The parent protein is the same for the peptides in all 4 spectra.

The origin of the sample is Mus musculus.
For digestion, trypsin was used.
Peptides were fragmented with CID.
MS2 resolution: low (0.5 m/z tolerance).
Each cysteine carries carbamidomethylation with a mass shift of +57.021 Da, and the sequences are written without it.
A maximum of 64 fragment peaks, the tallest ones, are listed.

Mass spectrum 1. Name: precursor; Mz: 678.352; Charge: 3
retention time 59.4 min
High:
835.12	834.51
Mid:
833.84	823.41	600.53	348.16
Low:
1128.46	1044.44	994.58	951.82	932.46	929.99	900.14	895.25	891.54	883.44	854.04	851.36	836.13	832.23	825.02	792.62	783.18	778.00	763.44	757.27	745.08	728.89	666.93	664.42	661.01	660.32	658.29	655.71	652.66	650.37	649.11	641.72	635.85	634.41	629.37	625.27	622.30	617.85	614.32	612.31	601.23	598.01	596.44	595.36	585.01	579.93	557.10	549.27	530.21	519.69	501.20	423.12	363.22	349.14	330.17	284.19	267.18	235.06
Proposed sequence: FSMPGFK(+6)GEGPEVDVSLPK(+6) [99%]
Ions assigned: 363.22 y3 +LPK(+6); 549.27 y5 +VS; 664.42 y6 +D; 763.44 y7 +V; 834.51 y16^2+; 557.10 y16^3+; 900.14 y17^2+ +M; 600.53 y17^3+; 235.06 b2 +FS; 1044.44 b10; 635.85 b12^2+ +PE; 348.16 b3-H2O

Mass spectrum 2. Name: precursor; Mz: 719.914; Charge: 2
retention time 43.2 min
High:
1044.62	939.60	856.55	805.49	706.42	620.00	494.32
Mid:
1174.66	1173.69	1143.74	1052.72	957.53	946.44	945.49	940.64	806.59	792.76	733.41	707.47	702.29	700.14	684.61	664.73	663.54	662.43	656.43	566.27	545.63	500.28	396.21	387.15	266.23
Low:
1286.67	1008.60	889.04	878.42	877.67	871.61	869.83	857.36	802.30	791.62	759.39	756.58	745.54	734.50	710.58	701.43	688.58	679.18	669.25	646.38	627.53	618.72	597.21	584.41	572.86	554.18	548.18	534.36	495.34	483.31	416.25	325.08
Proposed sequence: AEGEIK(+6)VPDVELK(+6) [99%]
Ions assigned: 266.23 y2 +LK(+6); 494.32 y4 +VE; 706.42 y6 +PD; 805.49 y7 +V; 939.60 y8 +K(+6); 1052.72 y9 +I; 620.00 y11^2+ +GE; 684.61 y12^2+ +E; 387.15 b4; 500.28 b5 +I; 733.41 b7 +K(+6)V; 945.49 b9 +PD; 1044.62 b10 +V; 1173.69 b11 +E; 1286.67 b12 +L; 495.34 y4 isotope; 707.47 y6 isotope; 734.50 b7 isotope; 806.59 y7 isotope; 940.64 y8 isotope; 946.44 b9 isotope; 1174.66 b11 isotope

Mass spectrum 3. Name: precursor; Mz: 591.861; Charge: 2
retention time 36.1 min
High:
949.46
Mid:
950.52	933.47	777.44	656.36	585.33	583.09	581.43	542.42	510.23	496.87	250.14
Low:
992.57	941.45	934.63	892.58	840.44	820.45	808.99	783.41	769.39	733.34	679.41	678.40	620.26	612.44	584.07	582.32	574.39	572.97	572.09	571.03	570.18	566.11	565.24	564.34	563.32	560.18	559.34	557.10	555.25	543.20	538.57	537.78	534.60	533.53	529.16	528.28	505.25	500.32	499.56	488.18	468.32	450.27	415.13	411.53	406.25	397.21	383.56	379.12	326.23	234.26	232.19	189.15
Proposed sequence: VK(+6)GDVDISLPK(+6) [99%]
Ions assigned: 250.14 y2 +PK(+6); 450.27 y4 +SL; 563.32 y5 +I; 678.40 y6 +D; 777.44 y7 +V; 892.58 y8 +D; 949.46 y9 +G; 542.42 y10^2+ +K(+6); 234.26 b2 +VK(+6); 406.25 b4 +GD; 505.25 b5 +V; 620.26 b6 +D; 733.34 b7 +I; 820.45 b8 +S; 933.47 b9 +L; 232.19 y2-H2O; 488.18 b5-NH3; 583.09 precursor-H2O^2+; 564.34 y5 isotope; 679.41 y6 isotope; 934.63 b9 isotope; 950.52 y9 isotope

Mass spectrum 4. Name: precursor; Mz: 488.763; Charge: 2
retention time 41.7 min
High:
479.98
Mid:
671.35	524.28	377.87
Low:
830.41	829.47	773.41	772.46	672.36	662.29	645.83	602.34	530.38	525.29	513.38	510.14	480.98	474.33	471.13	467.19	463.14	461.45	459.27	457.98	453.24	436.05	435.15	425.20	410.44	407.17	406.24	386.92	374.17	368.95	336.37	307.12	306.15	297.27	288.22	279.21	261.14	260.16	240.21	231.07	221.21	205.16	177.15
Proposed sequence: FGTFGGLGSK(+6) [99%]
Ions assigned: 297.27 y3 +GSK(+6); 467.19 y5 +GL; 524.28 y6 +G; 671.35 y7 +F; 772.46 y8 +T; 386.92 y8^2+; 829.47 y9 +G; 205.16 b2 +FG; 306.15 b3 +T; 453.24 b4 +F; 377.87 y8-H2O^2+; 288.22 b3-H2O; 435.15 b4-H2O; 479.98 precursor-H2O^2+; 436.05 b4-H2O isotope; 525.29 y6 isotope; 672.36 y7 isotope; 773.41 y8 isotope; 830.41 y9 isotope

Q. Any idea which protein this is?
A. AHNAK nucleoprotein (Ahnak, E9Q616).